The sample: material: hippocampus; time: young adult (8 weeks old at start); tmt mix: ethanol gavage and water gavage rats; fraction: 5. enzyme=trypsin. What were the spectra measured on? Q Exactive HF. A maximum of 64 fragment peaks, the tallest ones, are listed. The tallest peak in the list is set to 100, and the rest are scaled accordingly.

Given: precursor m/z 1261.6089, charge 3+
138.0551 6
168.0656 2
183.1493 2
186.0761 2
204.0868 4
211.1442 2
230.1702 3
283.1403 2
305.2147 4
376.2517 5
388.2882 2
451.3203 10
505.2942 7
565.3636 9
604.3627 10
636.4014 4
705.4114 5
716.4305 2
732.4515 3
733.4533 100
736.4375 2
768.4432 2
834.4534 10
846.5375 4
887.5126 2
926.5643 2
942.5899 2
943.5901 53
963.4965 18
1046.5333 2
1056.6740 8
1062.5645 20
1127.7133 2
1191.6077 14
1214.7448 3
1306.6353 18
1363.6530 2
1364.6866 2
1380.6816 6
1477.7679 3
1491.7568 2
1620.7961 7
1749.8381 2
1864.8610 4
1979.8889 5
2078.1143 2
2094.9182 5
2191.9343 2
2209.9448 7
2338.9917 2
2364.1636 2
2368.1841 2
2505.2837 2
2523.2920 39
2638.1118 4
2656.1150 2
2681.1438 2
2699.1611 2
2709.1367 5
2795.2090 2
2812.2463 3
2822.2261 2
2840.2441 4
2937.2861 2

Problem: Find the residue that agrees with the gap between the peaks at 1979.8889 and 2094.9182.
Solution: The difference is 115.0293, which corresponds to aspartate (D), residue mass 115.0269.

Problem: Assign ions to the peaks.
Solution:
| m/z | ion |
|---|---|
| 451.3203 | y1 +K[TMTpro] |
| 565.3636 | y2 +N |
| 636.4014 | y3 +A |
| 733.4533 | y4 +P |
| 846.5375 | y5 +I |
| 943.5901 | y6 +P |
| 1056.6740 | y7 +L |
| 1127.7133 | y8 +A |
| 1214.7448 | y9 +S |
| 1491.7568 | b11 |
| 1620.7961 | b12 +E |
| 1749.8381 | b13 +E |
| 1864.8610 | b14 +D |
| 1979.8889 | b15 +D |
| 2094.9182 | b16 +D |
| 2209.9448 | b17 +D |
| 2338.9917 | b18 +E |
| 2656.1150 | b21 +TES |
| 2840.2441 | b23 +AL |
| 2937.2861 | b24 +P |
| 716.4305 | y4-NH3 |
| 926.5643 | y6-NH3 |
| 2191.9343 | b17-H2O |
| 2638.1118 | b21-H2O |
| 2709.1367 | b22-H2O |
| 2822.2261 | b23-H2O |
| 2812.2463 | a23 |
| 183.1493 | int LP-CO |
| 211.1442 | int LP |
| 283.1403 | int PAN |
| 305.2147 | whole tag |

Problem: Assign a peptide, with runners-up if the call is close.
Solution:
* AEVTEEVEDGK[TMTpro]EEDDDDETESALPIPANK[TMTpro] [0.99]

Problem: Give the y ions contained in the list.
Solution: y1, y2, y3, y4, y5, y6, y7, y8 and y9.

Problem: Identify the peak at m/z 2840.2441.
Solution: The m/z 2840.2441 peak is b23, meaning the first 23 residues (AEVTEEVEDGKEEDDDDETESAL), charge 1+.

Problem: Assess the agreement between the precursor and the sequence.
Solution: Since the calculated m/z is 1261.6086, the error works out to +0.3 ppm.